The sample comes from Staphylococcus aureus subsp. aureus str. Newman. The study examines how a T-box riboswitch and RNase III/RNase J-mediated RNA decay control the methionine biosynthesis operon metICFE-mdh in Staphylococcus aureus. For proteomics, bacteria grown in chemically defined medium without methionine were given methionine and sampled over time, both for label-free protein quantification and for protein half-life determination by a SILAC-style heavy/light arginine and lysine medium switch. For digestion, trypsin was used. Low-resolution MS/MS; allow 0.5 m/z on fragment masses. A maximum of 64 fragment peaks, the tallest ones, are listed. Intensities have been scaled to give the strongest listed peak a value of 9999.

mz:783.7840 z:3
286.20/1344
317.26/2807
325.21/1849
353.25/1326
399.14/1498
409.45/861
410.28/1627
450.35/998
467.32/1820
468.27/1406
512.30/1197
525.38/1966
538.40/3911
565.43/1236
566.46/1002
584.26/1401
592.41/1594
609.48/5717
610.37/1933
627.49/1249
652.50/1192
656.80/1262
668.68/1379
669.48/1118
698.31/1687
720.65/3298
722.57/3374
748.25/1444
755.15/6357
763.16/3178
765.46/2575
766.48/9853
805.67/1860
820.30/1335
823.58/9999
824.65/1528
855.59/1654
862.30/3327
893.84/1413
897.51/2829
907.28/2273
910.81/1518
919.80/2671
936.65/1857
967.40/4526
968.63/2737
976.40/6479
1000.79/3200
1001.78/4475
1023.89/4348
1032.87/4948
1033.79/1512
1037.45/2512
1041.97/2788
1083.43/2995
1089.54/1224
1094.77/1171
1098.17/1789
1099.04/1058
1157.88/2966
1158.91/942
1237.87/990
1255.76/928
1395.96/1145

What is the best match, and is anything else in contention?
TAIIIDDIIDTAGTITLAAQALK(+8)
Estimated probability: 99%

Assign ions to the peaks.
* 286.20 = b3
* 450.35 = y4-NH3
* 467.32 = y4
* 512.30 = b5
* 538.40 = y5
* 592.41 = y6-NH3
* 609.48 = y6
* 610.37 = y6 13C
* 627.49 = b6
* 656.80 = b13^2
* 722.57 = y7
* 748.25 = y15^2
* 755.15 = b15-H2O^2
* 823.58 = y8
* 824.65 = y8 13C
* 855.59 = b8
* 862.30 = y17^2
* 897.51 = b18-H2O^2
* 919.80 = y18^2
* 936.65 = y9
* 976.40 = y19^2
* 1032.87 = y20^2
* 1041.97 = b21^2
* 1094.77 = y11
* 1098.17 = b22^2
* 1255.76 = b12